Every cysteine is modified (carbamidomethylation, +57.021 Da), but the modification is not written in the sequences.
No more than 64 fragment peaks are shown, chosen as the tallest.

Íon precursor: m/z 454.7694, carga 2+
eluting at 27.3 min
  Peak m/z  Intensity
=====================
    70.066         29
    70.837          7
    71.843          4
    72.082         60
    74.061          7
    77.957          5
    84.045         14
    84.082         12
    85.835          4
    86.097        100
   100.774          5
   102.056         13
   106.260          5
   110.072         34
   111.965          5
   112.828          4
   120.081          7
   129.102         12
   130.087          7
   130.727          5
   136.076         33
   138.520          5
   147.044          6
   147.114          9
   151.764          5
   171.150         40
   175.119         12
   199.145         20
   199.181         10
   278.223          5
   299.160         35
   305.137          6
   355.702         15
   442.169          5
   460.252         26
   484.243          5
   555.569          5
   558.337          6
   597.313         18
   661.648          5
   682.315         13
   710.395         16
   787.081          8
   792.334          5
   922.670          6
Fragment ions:
* 175.119 = y1
* 460.252 = y4
* 597.313 = y5
* 299.160 = y5++
* 710.395 = y6
* 355.702 = y6++
* 199.145 = b2
* 171.150 = a2
* 72.082 = Imm-V
* 86.097 = Imm-L/I
* 110.072 = Imm-H
Peptide matches:
#1 VVLHGLDR (probable)
Chemical formula: C40H69N13O11
Precursor mass error: +0.3 ppm
Backbone bonds with an ion: 4 of 7
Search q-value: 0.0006
Protein match: Hemoglobin, beta embryonic 1.3 (LOC127357134, A0A1L6V015)
Precursor neutral mass: 907.524 Da
Residues whose order the peaks leave open: G5-D7

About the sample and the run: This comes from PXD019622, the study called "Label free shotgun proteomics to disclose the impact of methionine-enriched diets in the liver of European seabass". In terms of species, the sample is from Dicentrarchus labrax. Conditions of this sample: material: liver; time: 85 days of feeding. Enzyme: trypsin. Acquisition instrument: Q Exactive.